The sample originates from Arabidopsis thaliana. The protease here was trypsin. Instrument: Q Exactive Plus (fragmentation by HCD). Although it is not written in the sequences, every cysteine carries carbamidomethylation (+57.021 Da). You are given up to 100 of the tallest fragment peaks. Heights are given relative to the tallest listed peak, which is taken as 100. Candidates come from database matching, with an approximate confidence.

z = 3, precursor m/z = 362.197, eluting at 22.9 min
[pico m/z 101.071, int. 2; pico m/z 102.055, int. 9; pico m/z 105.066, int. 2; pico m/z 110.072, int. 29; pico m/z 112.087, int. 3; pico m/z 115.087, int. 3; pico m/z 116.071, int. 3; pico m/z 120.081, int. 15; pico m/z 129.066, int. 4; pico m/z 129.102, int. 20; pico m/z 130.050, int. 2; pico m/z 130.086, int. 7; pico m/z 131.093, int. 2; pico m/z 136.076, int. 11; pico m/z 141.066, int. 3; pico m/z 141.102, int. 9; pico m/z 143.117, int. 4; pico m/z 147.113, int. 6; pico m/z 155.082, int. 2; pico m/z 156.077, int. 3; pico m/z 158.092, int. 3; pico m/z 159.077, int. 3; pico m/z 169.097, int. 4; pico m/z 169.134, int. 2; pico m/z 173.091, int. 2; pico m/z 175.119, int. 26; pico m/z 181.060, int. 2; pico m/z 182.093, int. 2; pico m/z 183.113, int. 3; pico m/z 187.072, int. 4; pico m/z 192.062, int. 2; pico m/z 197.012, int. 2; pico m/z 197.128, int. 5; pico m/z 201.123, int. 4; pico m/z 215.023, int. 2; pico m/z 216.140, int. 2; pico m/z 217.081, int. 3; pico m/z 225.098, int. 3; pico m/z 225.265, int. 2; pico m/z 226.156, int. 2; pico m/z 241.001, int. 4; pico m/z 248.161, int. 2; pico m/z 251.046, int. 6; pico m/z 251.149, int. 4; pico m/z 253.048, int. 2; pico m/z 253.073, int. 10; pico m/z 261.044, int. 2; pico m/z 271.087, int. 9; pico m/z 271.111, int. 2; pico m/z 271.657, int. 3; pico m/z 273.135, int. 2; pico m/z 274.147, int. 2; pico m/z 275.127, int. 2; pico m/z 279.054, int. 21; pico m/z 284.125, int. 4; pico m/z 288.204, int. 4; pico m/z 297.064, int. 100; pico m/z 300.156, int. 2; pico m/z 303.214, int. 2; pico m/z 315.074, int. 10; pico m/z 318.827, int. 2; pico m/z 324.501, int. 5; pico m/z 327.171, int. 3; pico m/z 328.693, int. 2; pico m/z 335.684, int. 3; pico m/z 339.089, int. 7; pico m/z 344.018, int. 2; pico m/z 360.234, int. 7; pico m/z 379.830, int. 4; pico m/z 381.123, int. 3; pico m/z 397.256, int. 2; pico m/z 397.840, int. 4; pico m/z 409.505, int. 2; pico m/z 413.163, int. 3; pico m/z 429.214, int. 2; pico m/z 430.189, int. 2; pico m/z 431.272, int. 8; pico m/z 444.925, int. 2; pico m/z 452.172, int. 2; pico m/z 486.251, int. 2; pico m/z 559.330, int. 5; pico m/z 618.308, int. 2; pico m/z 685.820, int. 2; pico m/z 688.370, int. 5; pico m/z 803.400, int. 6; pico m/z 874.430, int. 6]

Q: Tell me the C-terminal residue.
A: Arginine, i.e. R.

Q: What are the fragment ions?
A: 175.119 [y1], 303.214 [y2], 360.234 [y3], 431.272 [y4], 216.140 [y4++], 559.330 [y5], 688.370 [y6], 803.400 [y7], 874.430 [y8], 486.251 [y9++], 324.501 [y9+++], 158.092 [y1-NH3], 271.657 [y5-NH3++], 335.684 [y6-H2O++], 429.214 [y8-NH3++], 101.071 [Q immonium], 102.055 [E immonium], 112.087 [R-NH3 immonium]

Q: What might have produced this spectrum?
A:
1. LPADEQAGKR (0.99)